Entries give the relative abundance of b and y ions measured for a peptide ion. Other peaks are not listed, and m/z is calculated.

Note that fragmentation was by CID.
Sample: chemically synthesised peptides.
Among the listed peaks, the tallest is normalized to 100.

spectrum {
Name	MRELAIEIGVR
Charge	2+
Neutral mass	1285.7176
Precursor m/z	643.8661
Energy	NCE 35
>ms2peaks
274.187;2 <y2+>
287.171;3 <y5++>
288.149;16 <b2+>
301.160;1 <b5++>
331.209;8 <y3+>
343.713;2 <y6++>
357.702;4 <b6++>
379.232;2 <y7++>
417.191;16 <b3+>
422.223;2 <b7++>
444.293;86 <y4+>
500.295;5 <y9++>
507.276;9 <b9++>
530.276;17 <b4+>
573.336;33 <y5+>
578.346;16 <y10++>
601.313;30 <b5+>
686.420;30 <y6+>
714.397;20 <b6+>
757.457;36 <y7+>
843.439;100 <b7+>
870.541;37 <y8+>
956.523;15 <b8+>
999.583;54 <y9+>
1013.545;29 <b9+>
1112.613;26 <b10+>
1155.684;1 <y10+>
}

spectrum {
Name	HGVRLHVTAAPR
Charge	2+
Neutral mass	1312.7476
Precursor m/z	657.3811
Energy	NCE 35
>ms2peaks
195.088;10 <b2+>
272.172;19 <y2+>
294.156;9 <b3+>
343.209;11 <y3+>
350.704;5 <b6++>
376.214;1 <y7++>
400.238;8 <b7++>
414.246;13 <y4+>
432.756;4 <y8++>
450.257;28 <b4+>
486.280;23 <b9++>
510.807;21 <y9++>
515.294;30 <y5+>
521.799;44 <b10++>
560.341;17 <y10++>
563.341;8 <b5+>
570.325;18 <b11++>
588.852;17 <y11++>
614.362;32 <y6+>
700.400;13 <b6+>
751.421;57 <y7+>
799.469;21 <b7+>
864.505;74 <y8+>
900.516;11 <b8+>
971.553;19 <b9+>
1020.606;3 <y9+>
1042.590;100 <b10+>
1119.675;1 <y10+>
1139.643;23 <b11+>
}

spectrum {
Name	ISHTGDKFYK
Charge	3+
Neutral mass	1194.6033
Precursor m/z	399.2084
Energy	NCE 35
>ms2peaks
147.113;19 <y1+>
169.595;3 <b3++>
201.123;100 <b2+>
220.119;2 <b4++>
229.126;14 <y3++>
248.629;4 <b5++>
293.173;75 <y4++>
306.143;8 <b6++>
310.176;27 <y2+>
338.182;21 <b3+>
350.687;14 <y5++>
370.190;30 <b7++>
379.198;45 <y6++>
429.721;4 <y7++>
439.230;15 <b4+>
443.725;11 <b8++>
457.245;79 <y3+>
496.251;9 <b5+>
585.340;29 <y4+>
611.278;51 <b6+>
700.366;6 <y5+>
739.373;16 <b7+>
757.388;30 <y6+>
858.436;50 <y7+>
886.442;2 <b8+>
}

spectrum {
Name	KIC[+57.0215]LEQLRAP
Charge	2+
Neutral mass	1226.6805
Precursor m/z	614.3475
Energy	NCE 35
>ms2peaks
187.108;4 <y2+>
242.186;9 <b2+>
343.209;18 <y3+>
357.201;9 <y6++>
402.217;5 <b3+>
443.247;6 <b7++>
456.293;21 <y4+>
493.758;12 <y8++>
515.301;14 <b4+>
521.297;63 <b8++>
550.300;18 <y9++>
556.816;86 <b9++>
584.352;54 <y5+>
644.344;14 <b5+>
713.394;47 <y6+>
772.402;12 <b6+>
826.478;43 <y7+>
885.486;13 <b7+>
986.509;100 <y8+>
1041.587;5 <b8+>
1099.593;45 <y9+>
1112.625;9 <b9+>
}

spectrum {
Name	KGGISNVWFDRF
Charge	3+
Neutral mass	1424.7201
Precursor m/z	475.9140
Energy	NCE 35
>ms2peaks
161.597;1 <y2++>
166.086;4 <y1+>
186.124;1 <b2+>
219.111;1 <y3++>
222.134;1 <b5++>
243.145;1 <b3+>
279.156;1 <b6++>
292.645;14 <y4++>
322.187;1 <y2+>
328.690;11 <b7++>
356.229;3 <b4+>
385.685;65 <y5++>
421.730;62 <b8++>
435.219;4 <y6++>
437.214;18 <y3+>
443.261;1 <b5+>
492.240;1 <y7++>
495.264;11 <b9++>
535.756;1 <y8++>
552.777;1 <b10++>
557.304;29 <b6+>
584.283;100 <y4+>
630.828;15 <b11++>
656.373;67 <b7+>
770.362;36 <y5+>
842.452;6 <b8+>
869.430;1 <y6+>
}

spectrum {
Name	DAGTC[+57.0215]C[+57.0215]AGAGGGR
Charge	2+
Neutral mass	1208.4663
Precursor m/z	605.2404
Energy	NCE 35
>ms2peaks
175.119;2 <y1+>
187.071;1 <b2+>
232.140;2 <y2+>
244.093;2 <b3+>
273.143;1 <y7++>
289.162;14 <y3+>
345.140;16 <b4+>
346.183;66 <y4+>
417.220;28 <y5+>
433.174;17 <y9++>
474.242;81 <y6+>
483.698;15 <y10++>
505.171;11 <b5+>
512.208;89 <y11++>
545.279;44 <y7+>
547.727;35 <y12++>
665.202;10 <b6+>
705.310;66 <y8+>
736.239;16 <b7+>
793.260;6 <b8+>
864.297;20 <b9+>
865.340;100 <y9+>
921.319;4 <b10+>
966.388;10 <y10+>
978.340;3 <b11+>
1023.409;12 <y11+>
1035.362;3 <b12+>
1094.447;1 <y12+>
}

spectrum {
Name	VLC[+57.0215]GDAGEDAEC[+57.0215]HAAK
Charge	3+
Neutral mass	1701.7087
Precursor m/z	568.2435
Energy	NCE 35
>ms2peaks
213.160;20 <b2+>
218.150;1 <y2+>
289.187;1 <y3+>
293.642;1 <y5++>
358.163;1 <y6++>
373.190;15 <b3+>
393.682;3 <y7++>
426.246;1 <y4+>
430.212;1 <b4+>
515.717;1 <y9++>
544.227;4 <y10++>
545.239;3 <b5+>
579.746;10 <y11++>
586.277;2 <y5+>
616.276;1 <b6+>
637.259;7 <y12++>
665.770;100 <y13++>
673.297;1 <b7+>
715.319;1 <y6+>
743.290;1 <b14++>
778.809;1 <b15++>
786.356;2 <y7+>
901.383;2 <y8+>
917.367;1 <b9+>
988.404;1 <b10+>
1030.426;1 <y9+>
1087.447;1 <y10+>
1117.447;1 <b11+>
1158.484;1 <y11+>
1273.511;1 <y12+>
1330.533;1 <y13+>
}

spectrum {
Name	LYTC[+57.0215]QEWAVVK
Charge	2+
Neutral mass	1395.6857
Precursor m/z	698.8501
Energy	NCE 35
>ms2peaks
246.181;12 <y2+>
277.155;12 <b2+>
345.250;11 <y3+>
366.208;1 <y6++>
378.202;14 <b3+>
416.287;21 <y4+>
430.237;4 <y7++>
510.253;10 <y8++>
538.233;4 <b4+>
560.776;100 <y9++>
602.366;23 <y5+>
642.308;23 <y10++>
666.292;12 <b5+>
731.409;19 <y6+>
795.334;9 <b6+>
859.467;37 <y7+>
981.413;10 <b7+>
1019.498;37 <y8+>
1052.451;12 <b8+>
1120.546;98 <y9+>
1151.519;25 <b9+>
1250.587;27 <b10+>
1283.609;3 <y10+>
}

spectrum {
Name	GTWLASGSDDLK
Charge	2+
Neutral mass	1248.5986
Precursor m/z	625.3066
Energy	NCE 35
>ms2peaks
260.197;5 <y2+>
345.156;17 <b3+>
361.172;1 <y7++>
375.224;3 <y3+>
453.232;1 <y9++>
458.240;29 <b4+>
490.251;9 <y4+>
529.277;43 <b5+>
546.272;33 <y10++>
577.283;15 <y5+>
596.796;1 <y11++>
616.309;34 <b6+>
634.304;55 <y6+>
673.330;5 <b7+>
721.336;98 <y7+>
760.362;5 <b8+>
792.373;100 <y8+>
875.389;3 <b9+>
905.457;24 <y9+>
990.416;7 <b10+>
1091.537;3 <y10+>
1103.500;11 <b11+>
1192.584;1 <y11+>
}

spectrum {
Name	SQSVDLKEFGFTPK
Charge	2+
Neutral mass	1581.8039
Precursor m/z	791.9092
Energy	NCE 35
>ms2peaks
244.166;24 <y2+>
303.130;11 <b3+>
345.213;21 <y3+>
402.198;3 <b4+>
413.211;2 <y7++>
444.227;1 <b8++>
477.258;1 <y8++>
492.282;4 <y4+>
517.225;19 <b5+>
533.800;5 <y9++>
546.272;1 <b10++>
549.303;22 <y5+>
591.314;8 <y10++>
619.806;1 <b11++>
630.309;11 <b6+>
640.848;10 <y11++>
670.330;2 <b12++>
684.364;100 <y12++>
696.372;55 <y6+>
718.856;4 <b13++>
748.393;10 <y13++>
758.404;8 <b7+>
825.414;72 <y7+>
887.447;26 <b8+>
953.509;70 <y8+>
1034.515;16 <b9+>
1066.593;77 <y9+>
1091.537;6 <b10+>
1181.620;85 <y10+>
1238.605;21 <b11+>
1280.688;18 <y11+>
1339.653;53 <b12+>
1367.721;44 <y12+>
1436.706;2 <b13+>
}

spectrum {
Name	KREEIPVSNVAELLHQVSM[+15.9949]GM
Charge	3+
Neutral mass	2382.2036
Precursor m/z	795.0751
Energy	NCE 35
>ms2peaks
272.148;1 <b4++>
285.203;1 <b2+>
354.115;3 <y3+>
377.216;1 <b6++>
403.170;1 <y7++>
414.246;1 <b3+>
426.751;1 <b7++>
441.147;9 <y4+>
470.267;1 <b8++>
516.254;1 <y9++>
527.288;1 <b9++>
540.216;1 <y5+>
543.289;1 <b4+>
576.822;4 <b10++>
580.776;1 <y10++>
612.341;4 <b11++>
656.373;3 <b5+>
665.828;1 <y12++>
668.274;2 <y6+>
676.862;3 <b12++>
733.404;9 <b13++>
753.425;1 <b6+>
789.946;1 <b14++>
805.333;3 <y7+>
852.494;1 <b7+>
858.476;5 <b15++>
864.426;2 <y16++>
918.417;3 <y8+>
920.968;1 <y17++>
922.505;6 <b16++>
939.526;1 <b8+>
972.039;100 <b17++>
985.490;1 <y18++>
1015.555;23 <b18++>
1031.501;2 <y9+>
1053.569;1 <b9+>
1089.073;15 <b19++>
1117.583;12 <b20++>
1128.062;1 <y20++>
1152.637;1 <b10+>
1160.544;1 <y10+>
1223.674;1 <b11+>
1231.581;2 <y11+>
1330.649;1 <y12+>
1352.717;1 <b12+>
1444.692;1 <y13+>
1465.801;1 <b13+>
1531.724;1 <y14+>
1578.885;1 <b14+>
1630.793;1 <y15+>
1715.944;1 <b15+>
}

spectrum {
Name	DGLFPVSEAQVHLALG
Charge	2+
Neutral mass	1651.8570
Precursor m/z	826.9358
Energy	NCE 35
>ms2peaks
260.160;1 <y3+>
286.140;14 <b3+>
373.245;1 <y4+>
433.208;14 <b4+>
469.259;1 <y9++>
510.303;9 <y5+>
530.261;2 <b5+>
562.309;1 <y11++>
609.372;5 <y6+>
610.835;43 <y12++>
629.329;7 <b6+>
640.817;2 <b12++>
684.370;52 <y13++>
697.359;4 <b13++>
716.361;15 <b7+>
732.878;60 <b14++>
737.430;10 <y7+>
740.912;6 <y14++>
769.422;4 <y15++>
789.420;100 <b15++>
808.468;15 <y8+>
845.404;3 <b8+>
916.441;7 <b9+>
937.510;8 <y9+>
1024.542;20 <y10+>
1044.500;6 <b10+>
1123.611;3 <y11+>
1143.568;9 <b11+>
1220.663;93 <y12+>
1280.627;2 <b12+>
1367.732;4 <y13+>
1393.711;2 <b13+>
1464.748;4 <b14+>
1480.816;1 <y14+>
}

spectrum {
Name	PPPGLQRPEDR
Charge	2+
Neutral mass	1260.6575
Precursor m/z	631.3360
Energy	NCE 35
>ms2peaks
195.113;2 <b2+>
290.146;24 <y2+>
292.166;1 <b3+>
336.675;1 <y5++>
349.187;1 <b4+>
373.719;1 <b7++>
422.245;1 <b8++>
457.246;1 <y7++>
462.271;2 <b5+>
485.757;3 <y8++>
486.767;1 <b9++>
516.241;14 <y4+>
534.283;36 <y9++>
544.280;10 <b10++>
582.810;38 <y10++>
590.330;4 <b6+>
672.342;2 <y5+>
746.431;12 <b7+>
800.401;1 <y6+>
843.484;1 <b8+>
913.485;1 <y7+>
970.506;1 <y8+>
972.526;44 <b9+>
1067.559;6 <y9+>
1087.553;100 <b10+>
1164.612;1 <y10+>
}

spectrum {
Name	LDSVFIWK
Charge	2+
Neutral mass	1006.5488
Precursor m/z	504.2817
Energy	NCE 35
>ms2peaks
147.113;1 <y1+>
229.118;35 <b2+>
297.176;1 <y4++>
316.150;7 <b3+>
333.192;15 <y2+>
390.226;2 <y6++>
415.219;6 <b4+>
446.276;11 <y3+>
447.740;4 <y7++>
562.287;3 <b5+>
593.345;47 <y4+>
675.371;5 <b6+>
692.413;11 <y5+>
779.445;100 <y6+>
861.451;4 <b7+>
894.472;17 <y7+>
}